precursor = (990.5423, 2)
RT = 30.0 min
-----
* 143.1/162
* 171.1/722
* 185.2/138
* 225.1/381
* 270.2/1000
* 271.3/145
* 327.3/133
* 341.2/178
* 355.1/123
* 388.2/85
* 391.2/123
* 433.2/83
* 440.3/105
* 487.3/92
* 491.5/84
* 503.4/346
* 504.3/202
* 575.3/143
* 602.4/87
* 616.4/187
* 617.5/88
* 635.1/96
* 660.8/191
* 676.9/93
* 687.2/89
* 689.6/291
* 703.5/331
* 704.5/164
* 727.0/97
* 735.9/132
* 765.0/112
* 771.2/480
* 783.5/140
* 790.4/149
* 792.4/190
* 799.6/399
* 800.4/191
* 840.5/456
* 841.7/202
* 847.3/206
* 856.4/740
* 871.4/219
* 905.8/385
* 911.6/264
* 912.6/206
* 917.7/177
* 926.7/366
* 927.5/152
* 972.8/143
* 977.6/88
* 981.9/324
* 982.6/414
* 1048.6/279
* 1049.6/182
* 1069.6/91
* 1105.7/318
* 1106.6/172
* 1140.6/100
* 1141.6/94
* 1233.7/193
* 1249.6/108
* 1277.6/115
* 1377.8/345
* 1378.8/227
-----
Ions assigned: no ion series assigned
Likeliest peptide: no confident match

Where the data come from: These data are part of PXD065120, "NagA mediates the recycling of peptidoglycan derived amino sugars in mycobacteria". The sample derives from Mycolicibacterium smegmatis. Sample details: material: whole cells; medium: Middlebrook 7H9; time: mid-exponential phase (OD600 0.8); genotype: nagA deletion mutant. Peptides were produced with trypsin as the protease. Instrument for these spectra: Orbitrap Fusion. Fragment tolerance: 0.5 m/z.